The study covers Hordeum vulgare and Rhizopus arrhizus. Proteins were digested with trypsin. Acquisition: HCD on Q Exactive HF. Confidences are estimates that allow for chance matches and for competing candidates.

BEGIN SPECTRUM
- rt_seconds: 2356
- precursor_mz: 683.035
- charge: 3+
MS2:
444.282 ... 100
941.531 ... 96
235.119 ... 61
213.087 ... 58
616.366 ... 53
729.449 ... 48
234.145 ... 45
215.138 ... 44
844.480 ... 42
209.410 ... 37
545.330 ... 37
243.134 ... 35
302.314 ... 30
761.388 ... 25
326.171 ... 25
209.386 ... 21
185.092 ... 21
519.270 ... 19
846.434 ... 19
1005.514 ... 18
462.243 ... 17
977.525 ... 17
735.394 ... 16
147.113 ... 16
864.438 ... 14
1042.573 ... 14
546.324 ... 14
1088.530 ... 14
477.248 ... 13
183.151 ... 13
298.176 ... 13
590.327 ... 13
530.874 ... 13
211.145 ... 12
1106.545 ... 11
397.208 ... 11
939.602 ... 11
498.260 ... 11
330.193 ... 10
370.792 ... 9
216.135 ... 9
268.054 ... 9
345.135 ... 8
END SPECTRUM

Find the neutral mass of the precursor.
Computed: 2046.083 Da. Method: (m/z − 1.00728) × 3.

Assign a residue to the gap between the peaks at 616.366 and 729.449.
The separation is 113.083, consistent with leucine or isoleucine (L/I) at residue mass 113.084.

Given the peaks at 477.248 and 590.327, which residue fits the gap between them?
The gap amounts to 113.079; the matching residue is leucine or isoleucine (L/I) at residue mass 113.084.

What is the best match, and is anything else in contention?
LEPHINGPFTPDLATPLSK (0.98)

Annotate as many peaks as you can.
147.113 [y1], 183.151 [internal PL-28], 185.092 [internal PD-28], 211.145 [internal PL], 213.087 [internal PD], 215.138 [a2], 216.135 [y2-18], 234.145 [y2], 235.119 [internal PH], 243.134 [b2], 298.176 [internal PLS], 326.171 [internal PDL], 397.208 [internal PDLA], 444.282 [y4], 462.243 [internal PHIN], 477.248 [b4], 519.270 [internal PHING], 545.330 [y5], 590.327 [b5], 616.366 [y6], 729.449 [y7], 761.388 [b7], 844.480 [y8], 941.531 [y9], 977.525 [a9], 1005.514 [b9], 1042.573 [y10]

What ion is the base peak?
Peak m/z 444.282 -> y4: the last 4 residues (PLSK), charge 1+.

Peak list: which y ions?
y1, y2, y4, y5, y6, y7, y8, y9 and y10.